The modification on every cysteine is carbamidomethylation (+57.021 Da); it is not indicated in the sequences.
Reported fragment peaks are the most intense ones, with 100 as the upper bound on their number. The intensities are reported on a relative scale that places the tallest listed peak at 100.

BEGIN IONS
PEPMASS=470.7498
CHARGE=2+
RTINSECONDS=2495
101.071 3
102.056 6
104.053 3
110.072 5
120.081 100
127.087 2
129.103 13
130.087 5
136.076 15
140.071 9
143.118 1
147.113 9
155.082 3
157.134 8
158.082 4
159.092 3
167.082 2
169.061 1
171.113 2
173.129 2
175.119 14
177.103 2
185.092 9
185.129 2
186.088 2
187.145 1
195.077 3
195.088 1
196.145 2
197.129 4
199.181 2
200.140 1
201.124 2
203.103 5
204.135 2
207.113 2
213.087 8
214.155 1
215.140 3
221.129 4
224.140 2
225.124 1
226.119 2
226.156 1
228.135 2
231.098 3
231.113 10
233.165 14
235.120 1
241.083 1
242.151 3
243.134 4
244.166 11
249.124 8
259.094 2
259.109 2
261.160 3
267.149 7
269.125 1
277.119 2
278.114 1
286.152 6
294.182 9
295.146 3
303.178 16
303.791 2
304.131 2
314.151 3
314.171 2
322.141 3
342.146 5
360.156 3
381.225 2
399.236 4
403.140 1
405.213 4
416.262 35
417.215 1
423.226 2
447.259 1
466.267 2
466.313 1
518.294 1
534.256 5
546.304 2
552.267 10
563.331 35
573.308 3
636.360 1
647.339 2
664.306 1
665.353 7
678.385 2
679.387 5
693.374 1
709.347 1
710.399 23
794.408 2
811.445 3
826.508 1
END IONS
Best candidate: ETFFLQR (high)
PTMs: none
Chemical formula: C44H65N11O12
Mass error: +3.9 ppm
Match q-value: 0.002
Observed mass: 939.485 Da
Residues the ladder does not order: none
Annotated peaks: 101.071 -> imm. Q, 102.056 -> a1, 120.081 -> imm. F, 175.119 -> y1, 203.103 -> a2, 213.087 -> b2-H2O, 214.155 -> int. LQ-CO, 221.129 -> int. TF-CO, 231.098 -> b2, 231.113 -> int. TF-H2O, 233.165 -> int. FL-CO, 242.151 -> int. LQ, 249.124 -> int. TF, 261.160 -> int. FL, 267.149 -> int. FF-CO, 286.152 -> y2-NH3, 295.146 -> int. FF, 303.178 -> y2, 360.156 -> b3-H2O, 399.236 -> y3-NH3, 416.262 -> y3, 546.304 -> y4-NH3, 563.331 -> y4, 693.374 -> y5-NH3, 710.399 -> y5, 811.445 -> y6

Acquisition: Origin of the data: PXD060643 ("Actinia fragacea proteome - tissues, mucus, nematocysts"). Species sampled: Actinia fragacea. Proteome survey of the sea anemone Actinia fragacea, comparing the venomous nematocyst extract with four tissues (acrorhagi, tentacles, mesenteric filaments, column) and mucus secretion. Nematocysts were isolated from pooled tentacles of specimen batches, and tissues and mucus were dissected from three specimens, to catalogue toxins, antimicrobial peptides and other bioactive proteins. Sample details: extract: SDT buffer protein extract, trypsin digest. Proteins were subjected to digestion with trypsin. Fragmentation by HCD; spectra measured on Q Exactive HF.